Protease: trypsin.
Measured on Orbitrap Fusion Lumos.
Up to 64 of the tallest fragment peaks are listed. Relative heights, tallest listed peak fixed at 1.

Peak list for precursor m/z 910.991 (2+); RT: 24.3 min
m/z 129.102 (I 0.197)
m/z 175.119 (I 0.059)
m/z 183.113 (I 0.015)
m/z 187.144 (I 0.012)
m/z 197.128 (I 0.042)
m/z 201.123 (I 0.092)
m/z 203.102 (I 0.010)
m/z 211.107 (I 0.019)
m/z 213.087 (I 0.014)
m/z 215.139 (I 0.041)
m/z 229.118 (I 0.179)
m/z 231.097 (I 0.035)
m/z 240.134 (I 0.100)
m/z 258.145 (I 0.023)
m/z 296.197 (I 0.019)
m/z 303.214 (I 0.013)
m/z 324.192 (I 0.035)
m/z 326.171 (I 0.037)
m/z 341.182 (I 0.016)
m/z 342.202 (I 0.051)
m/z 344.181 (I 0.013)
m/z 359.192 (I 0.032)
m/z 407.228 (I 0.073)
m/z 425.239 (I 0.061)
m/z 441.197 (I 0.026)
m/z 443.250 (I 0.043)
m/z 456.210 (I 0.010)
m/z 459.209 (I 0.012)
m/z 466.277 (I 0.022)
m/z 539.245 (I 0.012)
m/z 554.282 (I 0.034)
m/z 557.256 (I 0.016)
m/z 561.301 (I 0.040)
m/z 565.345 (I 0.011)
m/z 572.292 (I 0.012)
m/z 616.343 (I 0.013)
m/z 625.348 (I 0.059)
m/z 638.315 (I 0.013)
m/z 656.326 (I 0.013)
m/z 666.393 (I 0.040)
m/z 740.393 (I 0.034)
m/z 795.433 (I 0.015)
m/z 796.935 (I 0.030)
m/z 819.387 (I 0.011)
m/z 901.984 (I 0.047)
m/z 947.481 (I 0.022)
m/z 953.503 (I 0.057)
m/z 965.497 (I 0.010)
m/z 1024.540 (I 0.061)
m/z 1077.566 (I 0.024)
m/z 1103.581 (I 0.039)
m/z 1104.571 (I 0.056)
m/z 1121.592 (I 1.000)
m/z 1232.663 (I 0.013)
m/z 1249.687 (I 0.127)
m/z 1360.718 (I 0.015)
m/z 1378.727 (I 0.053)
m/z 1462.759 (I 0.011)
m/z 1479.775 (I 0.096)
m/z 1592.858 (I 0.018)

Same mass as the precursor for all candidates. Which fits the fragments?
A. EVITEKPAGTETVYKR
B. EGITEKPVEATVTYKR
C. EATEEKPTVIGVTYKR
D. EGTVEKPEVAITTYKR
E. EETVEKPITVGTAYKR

A
Tally of matched b and y ions: 21 for A, 4 for B, 4 for C, 3 for D and 4 for E.

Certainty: 99%
Fragment annotation:
* 175.119 = y_1+ +R
* 303.214 = y_2+ +K
* 466.277 = y_3+ +Y
* 565.345 = y_4+ +V
* 666.393 = y_5+ +T
* 795.433 = y_6+ +E
* 953.503 = y_8+ +GT
* 1024.540 = y_9+ +A
* 1121.592 = y_10+ +P
* 561.301 = y_10++
* 1249.687 = y_11+ +K
* 625.348 = y_11++
* 1378.727 = y_12+ +E
* 1479.775 = y_13+ +T
* 740.393 = y_13++
* 1592.858 = y_14+ +I
* 796.935 = y_14++
* 229.118 = b_2+ +EV
* 342.202 = b_3+ +I
* 443.250 = b_4+ +T
* 572.292 = b_5+ +E
* 1103.581 = y_10-H2O+
* 1104.571 = y_10-NH3+
* 1232.663 = y_11-NH3+
* 616.343 = y_11-H2O++
* 1360.718 = y_12-H2O+
* 1462.759 = y_13-NH3+
* 211.107 = b_2-H2O+
* 324.192 = b_3-H2O+
* 425.239 = b_4-H2O+
* 554.282 = b_5-H2O+
* 201.123 = a_2+
* 901.984 = precursor-H2O++
* 187.144 = internal IT-CO
* 197.128 = internal IT-H2O
* 203.102 = internal TE-CO
* 213.087 = internal TE-H2O
* 215.139 = internal IT
* 231.097 = internal TE
* 240.134 = internal EK-H2O
* 258.145 = internal EK
* 326.171 = internal ITE-H2O
* 341.182 = internal TEK-H2O
* 344.181 = internal ITE
* 359.192 = internal TEK
* 456.210 = internal PAGTE
* 557.256 = internal PAGTET